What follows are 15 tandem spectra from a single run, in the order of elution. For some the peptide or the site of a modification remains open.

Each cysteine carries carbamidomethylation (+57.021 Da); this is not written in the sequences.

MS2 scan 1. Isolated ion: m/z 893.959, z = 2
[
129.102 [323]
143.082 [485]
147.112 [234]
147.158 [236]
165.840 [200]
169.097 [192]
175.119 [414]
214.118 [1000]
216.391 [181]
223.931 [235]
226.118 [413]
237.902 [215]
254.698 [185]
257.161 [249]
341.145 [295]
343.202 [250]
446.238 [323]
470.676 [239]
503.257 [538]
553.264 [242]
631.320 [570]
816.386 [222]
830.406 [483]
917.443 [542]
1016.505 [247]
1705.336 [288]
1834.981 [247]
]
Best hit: AAAATGAGLSVTGQGAGGGGQK [90%]
Labelled peaks:
[
129.102 [323] y1-18
143.082 [485] b2
147.112 [234] y1
147.158 [236] none
165.840 [200] none
169.097 [192] none
175.119 [414] none
214.118 [1000] b3
216.391 [181] none
223.931 [235] none
226.118 [413] none
237.902 [215] none
254.698 [185] none
257.161 [249] y2-18
341.145 [295] none
343.202 [250] none
446.238 [323] y5
470.676 [239] none
503.257 [538] y6
553.264 [242] b8-18
631.320 [570] y8
816.386 [222] y10
830.406 [483] none
917.443 [542] y11
1016.505 [247] y12
1705.336 [288] none
1834.981 [247] none
]

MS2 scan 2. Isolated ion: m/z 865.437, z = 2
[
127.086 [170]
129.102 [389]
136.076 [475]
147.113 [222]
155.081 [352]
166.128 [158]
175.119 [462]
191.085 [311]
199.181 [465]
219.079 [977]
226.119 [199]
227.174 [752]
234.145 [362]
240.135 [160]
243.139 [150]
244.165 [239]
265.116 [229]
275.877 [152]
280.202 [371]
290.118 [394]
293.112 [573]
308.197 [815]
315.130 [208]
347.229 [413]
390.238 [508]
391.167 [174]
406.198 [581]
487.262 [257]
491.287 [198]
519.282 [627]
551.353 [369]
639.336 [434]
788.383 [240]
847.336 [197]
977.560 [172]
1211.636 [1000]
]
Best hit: M[Oxidation]AATQPAALATAENPTR [90%]
Labelled peaks:
[
127.086 [170] none
129.102 [389] none
136.076 [475] none
147.113 [222] none
155.081 [352] b2-64
166.128 [158] none
175.119 [462] y1
191.085 [311] a2
199.181 [465] none
219.079 [977] b2
226.119 [199] b3-64
227.174 [752] none
234.145 [362] none
240.135 [160] PAA internal
243.139 [150] none
244.165 [239] none
265.116 [229] none
275.877 [152] none
280.202 [371] none
290.118 [394] b3
293.112 [573] none
308.197 [815] none
315.130 [208] AEN internal
347.229 [413] none
390.238 [508] none
391.167 [174] b4
406.198 [581] none
487.262 [257] y4
491.287 [198] none
519.282 [627] none
551.353 [369] none
639.336 [434] none
788.383 [240] y7
847.336 [197] none
977.560 [172] none
1211.636 [1000] y12
]

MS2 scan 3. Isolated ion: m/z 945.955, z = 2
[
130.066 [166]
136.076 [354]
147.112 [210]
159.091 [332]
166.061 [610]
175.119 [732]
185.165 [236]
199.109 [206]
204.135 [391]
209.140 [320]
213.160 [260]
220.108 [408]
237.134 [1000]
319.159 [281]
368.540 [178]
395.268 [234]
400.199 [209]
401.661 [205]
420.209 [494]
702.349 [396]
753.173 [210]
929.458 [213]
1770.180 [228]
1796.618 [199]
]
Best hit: VHYETTGPEIWSATDGK [90%]
Labelled peaks:
[
130.066 [166] none
136.076 [354] Imm-Y
147.112 [210] y1
159.091 [332] Imm-W
166.061 [610] none
175.119 [732] none
185.165 [236] none
199.109 [206] none
204.135 [391] y2
209.140 [320] a2
213.160 [260] none
220.108 [408] none
237.134 [1000] b2
319.159 [281] y3
368.540 [178] none
395.268 [234] none
400.199 [209] b3
401.661 [205] none
420.209 [494] y4
702.349 [396] none
753.173 [210] none
929.458 [213] none
1770.180 [228] none
1796.618 [199] none
]

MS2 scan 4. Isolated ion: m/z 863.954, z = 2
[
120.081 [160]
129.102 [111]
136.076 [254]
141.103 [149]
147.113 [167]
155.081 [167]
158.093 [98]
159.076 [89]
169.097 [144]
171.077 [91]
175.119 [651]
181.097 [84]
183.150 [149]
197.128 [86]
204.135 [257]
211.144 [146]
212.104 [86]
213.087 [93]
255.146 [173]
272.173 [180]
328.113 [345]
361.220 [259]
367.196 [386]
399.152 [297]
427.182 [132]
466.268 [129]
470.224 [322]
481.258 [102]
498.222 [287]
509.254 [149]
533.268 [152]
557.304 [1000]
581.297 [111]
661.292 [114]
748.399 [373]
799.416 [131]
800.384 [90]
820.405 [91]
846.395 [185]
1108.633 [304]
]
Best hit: SAGSGSTAPLLIDPSTPR [90%]
Labelled peaks:
[
120.081 [160] none
129.102 [111] none
136.076 [254] none
141.103 [149] none
147.113 [167] none
155.081 [167] none
158.093 [98] y1-17
159.076 [89] b2
169.097 [144] none
171.077 [91] none
175.119 [651] y1
181.097 [84] none
183.150 [149] none
197.128 [86] none
204.135 [257] none
211.144 [146] none
212.104 [86] none
213.087 [93] none
255.146 [173] y2-17
272.173 [180] y2
328.113 [345] none
361.220 [259] none
367.196 [386] none
399.152 [297] none
427.182 [132] none
466.268 [129] none
470.224 [322] none
481.258 [102] none
498.222 [287] none
509.254 [149] none
533.268 [152] none
557.304 [1000] y5
581.297 [111] none
661.292 [114] none
748.399 [373] none
799.416 [131] none
800.384 [90] none
820.405 [91] none
846.395 [185] none
1108.633 [304] y10
]

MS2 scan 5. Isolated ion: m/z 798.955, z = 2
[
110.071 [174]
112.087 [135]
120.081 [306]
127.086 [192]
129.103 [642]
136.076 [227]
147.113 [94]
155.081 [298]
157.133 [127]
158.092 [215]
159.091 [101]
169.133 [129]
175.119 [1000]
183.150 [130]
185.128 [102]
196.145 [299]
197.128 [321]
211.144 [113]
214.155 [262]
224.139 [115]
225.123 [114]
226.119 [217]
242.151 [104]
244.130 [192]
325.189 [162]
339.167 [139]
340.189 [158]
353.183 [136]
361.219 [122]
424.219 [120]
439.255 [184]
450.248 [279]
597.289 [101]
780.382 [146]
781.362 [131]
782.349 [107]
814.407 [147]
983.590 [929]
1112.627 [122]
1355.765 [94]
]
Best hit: QLDKEPLEVVTAVR [90%]
Labelled peaks:
[
110.071 [174] none
112.087 [135] Imm-R-17
120.081 [306] none
127.086 [192] none
129.103 [642] none
136.076 [227] none
147.113 [94] none
155.081 [298] none
157.133 [127] none
158.092 [215] y1-17
159.091 [101] none
169.133 [129] none
175.119 [1000] y1
183.150 [130] none
185.128 [102] none
196.145 [299] none
197.128 [321] none
211.144 [113] none
214.155 [262] a2
224.139 [115] b2-18
225.123 [114] b2-17
226.119 [217] none
242.151 [104] b2
244.130 [192] none
325.189 [162] none
339.167 [139] b3-18
340.189 [158] EPL internal
353.183 [136] none
361.219 [122] none
424.219 [120] none
439.255 [184] PLEV internal
450.248 [279] none
597.289 [101] b5-17
780.382 [146] none
781.362 [131] none
782.349 [107] none
814.407 [147] none
983.590 [929] y9
1112.627 [122] y10
1355.765 [94] y12
]

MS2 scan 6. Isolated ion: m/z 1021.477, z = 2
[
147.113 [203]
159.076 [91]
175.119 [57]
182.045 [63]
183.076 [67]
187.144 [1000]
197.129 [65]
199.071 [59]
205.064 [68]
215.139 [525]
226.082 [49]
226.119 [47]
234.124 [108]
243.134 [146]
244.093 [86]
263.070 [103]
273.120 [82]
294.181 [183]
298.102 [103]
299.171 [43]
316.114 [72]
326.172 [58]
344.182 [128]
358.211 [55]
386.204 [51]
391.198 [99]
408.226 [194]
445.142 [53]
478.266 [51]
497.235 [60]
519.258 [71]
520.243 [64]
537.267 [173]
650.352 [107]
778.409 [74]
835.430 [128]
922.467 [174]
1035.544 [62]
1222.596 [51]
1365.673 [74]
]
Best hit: TLEADM[Oxidation]GSGELSGGALENFK [99%]
Labelled peaks:
[
147.113 [203] y1
159.076 [91] none
175.119 [57] none
182.045 [63] none
183.076 [67] none
187.144 [1000] a2
197.129 [65] b2-18
199.071 [59] none
205.064 [68] M[Oxidation]G internal
215.139 [525] b2
226.082 [49] EN-18 internal
226.119 [47] none
234.124 [108] none
243.134 [146] LE internal
244.093 [86] EN internal
263.070 [103] DM[Oxidation] internal
273.120 [82] SGGA internal
294.181 [183] y2
298.102 [103] EAD-18 internal
299.171 [43] GGAL internal
316.114 [72] EAD internal
326.172 [58] b3-18
344.182 [128] b3
358.211 [55] none
386.204 [51] none
391.198 [99] y3-17
408.226 [194] y3
445.142 [53] none
478.266 [51] none
497.235 [60] none
519.258 [71] y4-18
520.243 [64] y4-17
537.267 [173] y4
650.352 [107] y5
778.409 [74] y7
835.430 [128] y8
922.467 [174] y9
1035.544 [62] y10
1222.596 [51] none
1365.673 [74] y14
]

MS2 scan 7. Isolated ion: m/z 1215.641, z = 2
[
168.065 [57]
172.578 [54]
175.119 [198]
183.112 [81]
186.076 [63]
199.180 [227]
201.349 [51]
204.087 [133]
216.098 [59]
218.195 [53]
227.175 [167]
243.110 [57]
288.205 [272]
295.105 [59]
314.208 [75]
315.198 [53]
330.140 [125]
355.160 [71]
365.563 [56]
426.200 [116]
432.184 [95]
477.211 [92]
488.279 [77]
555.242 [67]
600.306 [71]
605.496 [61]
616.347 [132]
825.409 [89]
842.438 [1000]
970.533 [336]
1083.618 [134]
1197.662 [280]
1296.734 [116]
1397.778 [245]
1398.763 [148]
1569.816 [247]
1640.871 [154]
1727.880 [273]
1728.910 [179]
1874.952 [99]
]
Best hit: LLSAGNFSAGDTVNIKPEQAELR [99%]
Labelled peaks:
[
168.065 [57] none
172.578 [54] none
175.119 [198] y1
183.112 [81] none
186.076 [63] none
199.180 [227] a2
201.349 [51] none
204.087 [133] none
216.098 [59] SAG internal
218.195 [53] none
227.175 [167] b2
243.110 [57] AGN internal
288.205 [272] y2
295.105 [59] none
314.208 [75] b3
315.198 [53] none
330.140 [125] SAGN internal
355.160 [71] PEQ internal
365.563 [56] none
426.200 [116] PEQA internal
432.184 [95] none
477.211 [92] none
488.279 [77] y4
555.242 [67] PEQAE internal
600.306 [71] none
605.496 [61] none
616.347 [132] y5
825.409 [89] y7-17
842.438 [1000] y7
970.533 [336] y8
1083.618 [134] y9
1197.662 [280] y10
1296.734 [116] y11
1397.778 [245] y12
1398.763 [148] none
1569.816 [247] y14
1640.871 [154] y15
1727.880 [273] y16
1728.910 [179] none
1874.952 [99] y17
]

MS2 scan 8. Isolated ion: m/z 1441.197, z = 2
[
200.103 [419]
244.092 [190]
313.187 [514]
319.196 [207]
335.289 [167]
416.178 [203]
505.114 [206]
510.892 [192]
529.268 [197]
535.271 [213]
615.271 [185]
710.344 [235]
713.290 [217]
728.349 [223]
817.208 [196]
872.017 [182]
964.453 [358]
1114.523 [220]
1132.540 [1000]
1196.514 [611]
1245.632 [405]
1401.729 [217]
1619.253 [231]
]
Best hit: IAQATDGALASGAMGTGVLPASM[Oxidation]MQDTATK [40%]; IAQATDGALASGAMGTGVLPASMM[Oxidation]QDTATK [20%]; another sequence or form [40%]
Labelled peaks (first sequence):
[
200.103 [419] AQ internal
244.092 [190] QD internal
313.187 [514] b3
319.196 [207] y3
335.289 [167] none
416.178 [203] QATD internal
505.114 [206] none
510.892 [192] none
529.268 [197] none
535.271 [213] y5
615.271 [185] none
710.344 [235] b8-18
713.290 [217] none
728.349 [223] b8
817.208 [196] none
872.017 [182] none
964.453 [358] none
1114.523 [220] none
1132.540 [1000] y24-18^2
1196.514 [611] y11
1245.632 [405] none
1401.729 [217] none
1619.253 [231] none
]

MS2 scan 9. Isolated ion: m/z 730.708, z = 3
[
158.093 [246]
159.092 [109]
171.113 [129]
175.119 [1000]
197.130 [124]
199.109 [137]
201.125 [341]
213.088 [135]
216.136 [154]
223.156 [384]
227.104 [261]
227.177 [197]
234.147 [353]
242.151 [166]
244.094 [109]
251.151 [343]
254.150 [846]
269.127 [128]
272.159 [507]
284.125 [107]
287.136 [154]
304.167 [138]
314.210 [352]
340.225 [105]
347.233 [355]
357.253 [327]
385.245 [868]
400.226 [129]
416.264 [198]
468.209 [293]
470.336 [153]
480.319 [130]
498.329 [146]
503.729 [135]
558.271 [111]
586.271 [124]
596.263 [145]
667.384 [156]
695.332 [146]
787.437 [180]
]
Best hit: HLGDYHPDAANVLAGLADNVK [90%]
Labelled peaks:
[
158.093 [246] none
159.092 [109] none
171.113 [129] none
175.119 [1000] none
197.130 [124] none
199.109 [137] none
201.125 [341] none
213.088 [135] none
216.136 [154] none
223.156 [384] a2
227.104 [261] none
227.177 [197] none
234.147 [353] none
242.151 [166] none
244.094 [109] none
251.151 [343] b2
254.150 [846] none
269.127 [128] none
272.159 [507] none
284.125 [107] none
287.136 [154] none
304.167 [138] none
314.210 [352] none
340.225 [105] none
347.233 [355] none
357.253 [327] none
385.245 [868] none
400.226 [129] none
416.264 [198] none
468.209 [293] b8^2
470.336 [153] none
480.319 [130] none
498.329 [146] none
503.729 [135] b9^2
558.271 [111] a5
586.271 [124] b5
596.263 [145] b11^2
667.384 [156] none
695.332 [146] none
787.437 [180] y8
]

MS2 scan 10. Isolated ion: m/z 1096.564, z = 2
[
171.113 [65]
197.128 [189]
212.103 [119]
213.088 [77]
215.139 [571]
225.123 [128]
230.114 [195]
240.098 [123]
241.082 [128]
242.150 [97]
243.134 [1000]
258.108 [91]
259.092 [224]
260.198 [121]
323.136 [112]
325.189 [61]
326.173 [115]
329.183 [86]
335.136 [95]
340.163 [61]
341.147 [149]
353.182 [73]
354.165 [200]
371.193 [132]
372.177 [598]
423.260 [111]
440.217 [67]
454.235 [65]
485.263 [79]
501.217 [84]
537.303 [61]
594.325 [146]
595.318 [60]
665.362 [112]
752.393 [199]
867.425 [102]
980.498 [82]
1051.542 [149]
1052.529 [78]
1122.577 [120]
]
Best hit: LEELEQTQVAALDSAGNYLK [99%]
Labelled peaks:
[
171.113 [65] VA internal
197.128 [189] none
212.103 [119] QT-18 internal
213.088 [77] none
215.139 [571] a2
225.123 [128] b2-18
230.114 [195] QT internal
240.098 [123] EQ-18 internal
241.082 [128] EE-18 internal
242.150 [97] VAA internal
243.134 [1000] b2
258.108 [91] EQ internal
259.092 [224] EE internal
260.198 [121] y2
323.136 [112] none
325.189 [61] none
326.173 [115] none
329.183 [86] TQV internal
335.136 [95] GNY internal
340.163 [61] none
341.147 [149] none
353.182 [73] LEQ-18 internal
354.165 [200] b3-18
371.193 [132] LEQ internal
372.177 [598] b3
423.260 [111] y3
440.217 [67] none
454.235 [65] none
485.263 [79] b4
501.217 [84] EELE internal
537.303 [61] y4
594.325 [146] y5
595.318 [60] none
665.362 [112] y6
752.393 [199] y7
867.425 [102] y8
980.498 [82] y9
1051.542 [149] y10
1052.529 [78] b9-18
1122.577 [120] y11
]

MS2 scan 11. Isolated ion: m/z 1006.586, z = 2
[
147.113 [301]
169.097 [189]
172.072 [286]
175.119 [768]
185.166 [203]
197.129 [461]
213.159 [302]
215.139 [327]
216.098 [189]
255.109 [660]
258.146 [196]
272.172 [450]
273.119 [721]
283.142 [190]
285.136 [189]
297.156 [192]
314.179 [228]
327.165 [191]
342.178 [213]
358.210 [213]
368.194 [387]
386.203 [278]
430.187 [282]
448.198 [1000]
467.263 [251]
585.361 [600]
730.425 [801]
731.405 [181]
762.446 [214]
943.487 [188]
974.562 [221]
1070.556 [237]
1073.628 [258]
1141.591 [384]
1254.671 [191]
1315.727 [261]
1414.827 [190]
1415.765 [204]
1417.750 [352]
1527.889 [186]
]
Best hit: GNTLVLVNGAVGGFKPVIEK [99%]
Labelled peaks:
[
147.113 [301] y1
169.097 [189] none
172.072 [286] b2
175.119 [768] none
185.166 [203] none
197.129 [461] none
213.159 [302] none
215.139 [327] none
216.098 [189] none
255.109 [660] b3-18
258.146 [196] y2-18
272.172 [450] none
273.119 [721] b3
283.142 [190] none
285.136 [189] none
297.156 [192] none
314.179 [228] none
327.165 [191] none
342.178 [213] VNGA internal
358.210 [213] a4
368.194 [387] b4-18
386.203 [278] b4
430.187 [282] none
448.198 [1000] none
467.263 [251] b5-18
585.361 [600] y5
730.425 [801] none
731.405 [181] none
762.446 [214] none
943.487 [188] none
974.562 [221] y9
1070.556 [237] none
1073.628 [258] y10
1141.591 [384] none
1254.671 [191] none
1315.727 [261] y13
1414.827 [190] none
1415.765 [204] none
1417.750 [352] none
1527.889 [186] y15
]

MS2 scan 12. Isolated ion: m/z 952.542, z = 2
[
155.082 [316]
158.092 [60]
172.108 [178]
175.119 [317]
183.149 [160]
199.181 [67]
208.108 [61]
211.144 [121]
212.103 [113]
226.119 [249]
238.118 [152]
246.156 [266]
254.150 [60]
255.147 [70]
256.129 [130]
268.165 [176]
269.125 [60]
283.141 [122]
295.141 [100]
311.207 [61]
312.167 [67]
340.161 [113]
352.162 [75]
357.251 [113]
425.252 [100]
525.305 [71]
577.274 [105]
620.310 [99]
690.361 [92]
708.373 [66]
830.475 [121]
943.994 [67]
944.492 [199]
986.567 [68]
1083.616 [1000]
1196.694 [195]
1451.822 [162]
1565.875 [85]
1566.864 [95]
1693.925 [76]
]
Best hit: LPGAGGPGTLPGVTGIIAEAR [99%]
Labelled peaks:
[
155.082 [316] PG internal
158.092 [60] y1-17
172.108 [178] none
175.119 [317] y1
183.149 [160] a2
199.181 [67] none
208.108 [61] none
211.144 [121] b2
212.103 [113] GGP internal
226.119 [249] PGA internal
238.118 [152] PGT-18 internal
246.156 [266] y2
254.150 [60] PGV internal
255.147 [70] none
256.129 [130] PGT internal
268.165 [176] b3
269.125 [60] GGPG internal
283.141 [122] PGAG internal
295.141 [100] none
311.207 [61] none
312.167 [67] none
340.161 [113] PGAGG internal
352.162 [75] none
357.251 [113] none
425.252 [100] none
525.305 [71] PGVTGI internal
577.274 [105] none
620.310 [99] none
690.361 [92] b9-18
708.373 [66] b9
830.475 [121] y8
943.994 [67] none
944.492 [199] none
986.567 [68] y10
1083.616 [1000] y11
1196.694 [195] y12
1451.822 [162] y15
1565.875 [85] y17
1566.864 [95] none
1693.925 [76] y19
]

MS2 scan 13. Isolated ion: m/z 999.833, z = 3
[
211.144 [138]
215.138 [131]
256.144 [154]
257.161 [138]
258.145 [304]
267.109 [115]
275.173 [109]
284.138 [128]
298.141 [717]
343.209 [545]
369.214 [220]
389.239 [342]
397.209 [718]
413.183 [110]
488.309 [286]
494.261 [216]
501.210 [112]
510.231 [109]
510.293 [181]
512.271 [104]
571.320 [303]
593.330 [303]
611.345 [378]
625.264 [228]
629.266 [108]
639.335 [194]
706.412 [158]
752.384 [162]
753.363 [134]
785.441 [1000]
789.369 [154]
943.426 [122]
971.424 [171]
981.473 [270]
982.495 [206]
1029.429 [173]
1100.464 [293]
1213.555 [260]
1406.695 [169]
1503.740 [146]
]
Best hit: AIFDSNDAHELPLAPPWEDKLDTFQK [60%]; another sequence or form [40%]
Labelled peaks:
[
211.144 [138] none
215.138 [131] none
256.144 [154] none
257.161 [138] y2-18
258.145 [304] y2-17
267.109 [115] none
275.173 [109] y2
284.138 [128] none
298.141 [717] none
343.209 [545] none
369.214 [220] none
389.239 [342] none
397.209 [718] none
413.183 [110] none
488.309 [286] none
494.261 [216] none
501.210 [112] none
510.231 [109] none
510.293 [181] none
512.271 [104] none
571.320 [303] none
593.330 [303] none
611.345 [378] none
625.264 [228] none
629.266 [108] none
639.335 [194] none
706.412 [158] none
752.384 [162] y12^2
753.363 [134] none
785.441 [1000] none
789.369 [154] none
943.426 [122] a9
971.424 [171] b9
981.473 [270] none
982.495 [206] none
1029.429 [173] none
1100.464 [293] b10
1213.555 [260] b11
1406.695 [169] y11
1503.740 [146] y12
]

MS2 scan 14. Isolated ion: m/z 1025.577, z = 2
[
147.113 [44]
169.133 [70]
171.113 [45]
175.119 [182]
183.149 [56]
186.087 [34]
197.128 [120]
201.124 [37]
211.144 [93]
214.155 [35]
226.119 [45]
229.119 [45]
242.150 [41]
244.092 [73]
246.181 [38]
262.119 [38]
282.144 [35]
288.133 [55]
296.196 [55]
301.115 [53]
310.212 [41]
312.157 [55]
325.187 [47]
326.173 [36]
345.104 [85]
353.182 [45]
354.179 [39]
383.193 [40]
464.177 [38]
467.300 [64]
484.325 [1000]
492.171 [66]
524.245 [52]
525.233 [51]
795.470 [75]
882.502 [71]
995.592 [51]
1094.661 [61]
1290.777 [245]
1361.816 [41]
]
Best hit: LDAGFGGAAPVVLSPVDPLVR [90%]
Labelled peaks:
[
147.113 [44] none
169.133 [70] PV-28 internal
171.113 [45] none
175.119 [182] y1
183.149 [56] PL-28 internal
186.087 [34] GGA internal
197.128 [120] PV internal
201.124 [37] a2
211.144 [93] PL internal
214.155 [35] none
226.119 [45] none
229.119 [45] b2
242.150 [41] none
244.092 [73] DAG internal
246.181 [38] none
262.119 [38] GFG internal
282.144 [35] b3-18
288.133 [55] none
296.196 [55] PVV internal
301.115 [53] none
310.212 [41] PLV internal
312.157 [55] PVD internal
325.187 [47] none
326.173 [36] DPL internal
345.104 [85] none
353.182 [45] none
354.179 [39] none
383.193 [40] none
464.177 [38] none
467.300 [64] y4-17
484.325 [1000] y4
492.171 [66] none
524.245 [52] none
525.233 [51] none
795.470 [75] y7
882.502 [71] y8
995.592 [51] y9
1094.661 [61] y10
1290.777 [245] y12
1361.816 [41] y13
]

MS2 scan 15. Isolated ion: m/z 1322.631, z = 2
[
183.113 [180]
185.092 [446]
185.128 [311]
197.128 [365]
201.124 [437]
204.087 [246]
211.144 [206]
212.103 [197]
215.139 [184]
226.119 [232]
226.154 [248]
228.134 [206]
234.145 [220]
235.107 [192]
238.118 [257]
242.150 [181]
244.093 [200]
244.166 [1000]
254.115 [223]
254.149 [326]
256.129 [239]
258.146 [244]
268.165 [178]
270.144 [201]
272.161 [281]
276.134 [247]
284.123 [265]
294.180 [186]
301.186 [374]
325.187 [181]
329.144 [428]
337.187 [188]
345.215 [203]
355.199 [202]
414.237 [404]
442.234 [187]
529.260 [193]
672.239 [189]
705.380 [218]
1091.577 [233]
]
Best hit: AISLSFLESYFAAHADESATDLASK [60%]; another sequence or form [40%]
Labelled peaks:
[
183.113 [180] none
185.092 [446] none
185.128 [311] b2
197.128 [365] none
201.124 [437] none
204.087 [246] none
211.144 [206] none
212.103 [197] none
215.139 [184] none
226.119 [232] none
226.154 [248] none
228.134 [206] none
234.145 [220] y2
235.107 [192] none
238.118 [257] none
242.150 [181] none
244.093 [200] none
244.166 [1000] a3
254.115 [223] none
254.149 [326] b3-18
256.129 [239] none
258.146 [244] none
268.165 [178] none
270.144 [201] none
272.161 [281] b3
276.134 [247] none
284.123 [265] none
294.180 [186] none
301.186 [374] none
325.187 [181] none
329.144 [428] none
337.187 [188] none
345.215 [203] none
355.199 [202] none
414.237 [404] none
442.234 [187] none
529.260 [193] none
672.239 [189] none
705.380 [218] y7
1091.577 [233] none
]

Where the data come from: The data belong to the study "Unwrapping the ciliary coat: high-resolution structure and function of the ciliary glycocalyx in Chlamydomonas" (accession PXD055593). Organism(s): Chlamydomonas reinhardtii. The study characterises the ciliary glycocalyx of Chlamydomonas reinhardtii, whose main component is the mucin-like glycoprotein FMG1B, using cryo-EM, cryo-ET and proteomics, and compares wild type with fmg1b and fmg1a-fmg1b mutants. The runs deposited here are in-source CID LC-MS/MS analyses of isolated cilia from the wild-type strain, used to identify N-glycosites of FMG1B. Isolated cilia lysed in Tris/SDS buffer with sonication, 60 µg protein digested with trypsin and desalted; nano-LC on a 50 cm C18 column, Q Exactive HF, in-source collision-induced dissociation MS/MS for N-glycopeptide identification. Digestion protease: trypsin. The spectra come from Q Exactive HF, and fragmentation was by HCD.